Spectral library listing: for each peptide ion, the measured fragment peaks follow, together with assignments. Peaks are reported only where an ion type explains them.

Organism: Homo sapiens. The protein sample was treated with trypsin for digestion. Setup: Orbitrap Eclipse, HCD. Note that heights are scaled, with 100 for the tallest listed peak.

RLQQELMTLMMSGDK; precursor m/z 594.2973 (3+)
ion at 129.102, 78 [y1-H2O+]
ion at 147.113, 37 [y1+]
ion at 270.191, 24 [b2+]
ion at 276.099, 19 [int. MSG]
ion at 328.180, 29 [b5++]
ion at 398.249, 28 [b3+]
ion at 406.194, 40 [y4+]
ion at 526.310, 18 [b4+]
ion at 655.348, 100 [b5+]
ion at 668.278, 77 [y6+]
ion at 768.429, 61 [b6+]
ion at 882.400, 43 [y8+]
Chance of being right: 99%